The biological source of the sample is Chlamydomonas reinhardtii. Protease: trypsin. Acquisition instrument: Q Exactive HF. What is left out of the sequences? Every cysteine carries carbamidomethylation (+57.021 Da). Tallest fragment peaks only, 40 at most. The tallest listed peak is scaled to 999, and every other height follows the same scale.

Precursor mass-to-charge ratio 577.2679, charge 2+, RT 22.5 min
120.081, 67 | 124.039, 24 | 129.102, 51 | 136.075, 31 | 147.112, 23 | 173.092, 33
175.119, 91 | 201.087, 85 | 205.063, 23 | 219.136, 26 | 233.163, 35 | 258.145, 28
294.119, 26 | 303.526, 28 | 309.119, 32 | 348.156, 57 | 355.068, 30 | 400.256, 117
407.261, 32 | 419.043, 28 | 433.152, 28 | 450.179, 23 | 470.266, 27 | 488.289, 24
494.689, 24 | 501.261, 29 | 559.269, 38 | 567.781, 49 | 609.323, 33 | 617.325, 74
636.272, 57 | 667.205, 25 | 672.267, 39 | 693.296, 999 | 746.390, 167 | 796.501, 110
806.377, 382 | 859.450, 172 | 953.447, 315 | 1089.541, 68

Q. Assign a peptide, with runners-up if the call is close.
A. AEFLGSVCDR
How sure: 0.99

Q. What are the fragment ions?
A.
immonium F 120.081
a2 173.092
y1 175.119
b2 201.087
internal LGS 258.145
b3 348.156
y3-NH3 433.152
y3 450.179
y5 636.272
y6 693.296
y7 806.377
y8 953.447